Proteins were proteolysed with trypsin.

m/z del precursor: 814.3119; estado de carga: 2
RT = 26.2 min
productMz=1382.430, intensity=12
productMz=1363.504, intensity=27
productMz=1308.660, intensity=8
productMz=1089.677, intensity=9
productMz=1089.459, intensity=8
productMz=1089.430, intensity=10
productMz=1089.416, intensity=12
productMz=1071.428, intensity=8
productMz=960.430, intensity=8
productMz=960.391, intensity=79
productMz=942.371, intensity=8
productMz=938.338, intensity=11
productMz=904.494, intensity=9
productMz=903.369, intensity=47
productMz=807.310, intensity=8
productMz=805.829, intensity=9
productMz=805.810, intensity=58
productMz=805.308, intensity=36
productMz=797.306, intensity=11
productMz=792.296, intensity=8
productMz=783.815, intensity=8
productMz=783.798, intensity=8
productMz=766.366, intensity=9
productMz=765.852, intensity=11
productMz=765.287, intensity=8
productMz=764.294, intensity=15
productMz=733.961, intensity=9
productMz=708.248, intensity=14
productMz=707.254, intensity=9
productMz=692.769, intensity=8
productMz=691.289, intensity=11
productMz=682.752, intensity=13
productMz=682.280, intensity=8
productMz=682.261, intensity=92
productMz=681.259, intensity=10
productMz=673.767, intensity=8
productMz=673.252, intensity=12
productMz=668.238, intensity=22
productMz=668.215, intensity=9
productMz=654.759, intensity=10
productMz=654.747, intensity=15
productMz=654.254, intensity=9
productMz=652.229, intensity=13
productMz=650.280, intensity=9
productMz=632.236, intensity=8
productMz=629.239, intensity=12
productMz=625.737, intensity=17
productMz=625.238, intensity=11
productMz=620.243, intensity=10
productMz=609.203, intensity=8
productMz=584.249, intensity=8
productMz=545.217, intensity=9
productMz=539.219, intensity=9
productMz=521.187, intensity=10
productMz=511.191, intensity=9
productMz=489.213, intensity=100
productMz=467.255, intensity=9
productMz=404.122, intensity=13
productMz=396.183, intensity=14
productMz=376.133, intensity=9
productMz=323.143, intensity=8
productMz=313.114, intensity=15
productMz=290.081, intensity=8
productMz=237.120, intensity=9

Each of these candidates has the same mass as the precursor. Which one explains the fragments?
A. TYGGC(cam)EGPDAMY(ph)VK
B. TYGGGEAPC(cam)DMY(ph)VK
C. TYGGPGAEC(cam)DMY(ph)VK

A, sequence TYGGC(cam)EGPDAMY(ph)VK. Matched b and y fragment ions: 12 for A, 6 for B and 6 for C.

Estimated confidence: 0.99
Marked peaks:
a2	237.12
internal C(cam)E	290.08
internal GGC(cam)E	404.12
y3	489.21
b5-H2O	521.19
y9++	545.22
y4	620.24
y10++	625.24
b6	668.24
y12-H2O++	673.25
y12++	682.26
y5	691.29
b7-H2O	707.25
parent-H2O++	805.31
parent-NH3++	805.81
y7	903.37
y8-H2O	942.37
y8	960.39
y9-H2O	1071.43
y9	1089.43
y12	1363.50
b12	1382.43